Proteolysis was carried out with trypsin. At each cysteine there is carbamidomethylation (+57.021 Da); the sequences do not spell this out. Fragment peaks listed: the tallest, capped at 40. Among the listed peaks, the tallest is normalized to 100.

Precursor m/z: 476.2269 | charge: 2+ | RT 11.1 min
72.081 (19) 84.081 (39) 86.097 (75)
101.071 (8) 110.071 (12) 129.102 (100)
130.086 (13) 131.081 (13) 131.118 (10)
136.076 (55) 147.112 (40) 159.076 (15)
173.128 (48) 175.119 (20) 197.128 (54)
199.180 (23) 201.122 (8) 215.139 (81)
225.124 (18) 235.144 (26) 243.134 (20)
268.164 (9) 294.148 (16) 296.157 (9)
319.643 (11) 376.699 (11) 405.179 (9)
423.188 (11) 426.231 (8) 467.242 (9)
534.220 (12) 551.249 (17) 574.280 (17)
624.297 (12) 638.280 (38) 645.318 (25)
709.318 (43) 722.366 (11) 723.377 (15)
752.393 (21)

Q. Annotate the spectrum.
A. imm. K-NH3 at 84.08, imm. L/I at 86.10, imm. Q at 101.07, y1-H2O at 129.10, y1-NH3 at 130.09, AS-CO internal at 131.08, y1 at 147.11, AS internal at 159.08, a2 at 215.14, b2-H2O at 225.12, b2 at 243.13, y2 at 294.15, b3-H2O at 296.16, y5²⁺ at 319.64, y3-H2O at 405.18, y3 at 423.19, y4-NH3 at 534.22, y4 at 551.25, y5-CH4SO at 574.28, y5 at 638.28, y6-CH4SO at 645.32, y6 at 709.32

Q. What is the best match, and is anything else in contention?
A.
  ELASQEM[+15.9949]K: high, 99%

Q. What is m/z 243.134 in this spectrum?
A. The ion b2 gives the peak at m/z 243.134; it corresponds to the first 2 residues (EL), charge 1+.

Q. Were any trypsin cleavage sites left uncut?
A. No, none.